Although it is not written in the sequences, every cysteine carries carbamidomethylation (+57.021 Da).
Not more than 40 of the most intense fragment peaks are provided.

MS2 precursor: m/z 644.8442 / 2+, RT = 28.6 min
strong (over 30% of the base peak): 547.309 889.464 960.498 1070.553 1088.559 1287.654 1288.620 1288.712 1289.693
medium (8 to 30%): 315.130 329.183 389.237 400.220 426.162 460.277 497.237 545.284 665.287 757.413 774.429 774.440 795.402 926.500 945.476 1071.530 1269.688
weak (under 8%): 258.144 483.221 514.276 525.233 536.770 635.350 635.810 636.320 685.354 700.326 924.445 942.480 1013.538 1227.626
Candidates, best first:
#1 SLQADQVSAIEK, probability 0.99
Modified residues: none | Elemental formula: C54H93N15O21 | Monoisotopic mass: 1287.6670 Da | Mass error: +5.3 ppm | Explained intensity: 62% | Backbone bonds with an ion: 8 of 11 | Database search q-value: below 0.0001 | Protein match: Amidinotransferase (D1632_04125, A0A3M7LEJ5) | Position in protein: 264-275 | Species: Chryseobacterium nematophagum | Observed mass: 1287.674 Da | Stretches of unproven order: S1-L2, Q6-V7, E11-K12
Peak assignments:
  258.144 y2-18
  315.130 int QAD
  329.183 b3
  389.237 y3
  400.220 b4
  460.277 y4
  497.237 b5-18
  547.309 y5
  757.413 y7-17
  774.440 y7
  889.464 y8
  960.498 y9
  1013.538 b10
  1070.553 y10-18
  1071.530 y10-17
  1088.559 y10

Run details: The sample comes from Chryseobacterium nematophagum. Experimental condition: material: culture supernatant (secreted proteins); time: overnight culture; extract: TCA precipitation. The protein sample was treated with trypsin for digestion. Spectrometer: timsTOF HT.